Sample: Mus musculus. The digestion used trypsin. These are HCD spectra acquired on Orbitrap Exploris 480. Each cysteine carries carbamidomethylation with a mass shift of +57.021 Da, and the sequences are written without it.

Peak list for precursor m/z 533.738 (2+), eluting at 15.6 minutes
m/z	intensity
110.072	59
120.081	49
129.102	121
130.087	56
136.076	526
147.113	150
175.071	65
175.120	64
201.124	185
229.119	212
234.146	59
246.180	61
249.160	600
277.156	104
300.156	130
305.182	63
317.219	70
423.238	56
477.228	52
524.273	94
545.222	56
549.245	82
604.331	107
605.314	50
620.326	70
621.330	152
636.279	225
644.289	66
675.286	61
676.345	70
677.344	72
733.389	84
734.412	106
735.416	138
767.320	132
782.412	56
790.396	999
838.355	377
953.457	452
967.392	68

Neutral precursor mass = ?
The value is 1065.461 Da, the product of (m/z − 1.00728) and 2.

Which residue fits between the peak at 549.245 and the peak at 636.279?
The gap is 87.034, which matches serine (S), residue mass 87.032.

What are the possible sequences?
VEAMSGMEGR - 99%

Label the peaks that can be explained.
ion	m/z
y1	175.120
y5	549.245
y6	636.279
y7	767.320
y8	838.355
y9	967.392
b2	229.119
b3	300.156
a2	201.124

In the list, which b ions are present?
b2 and b3.

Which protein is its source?
Troponin I, slow skeletal muscle (Tnni1, Q9WUZ5), residues 165 to 174.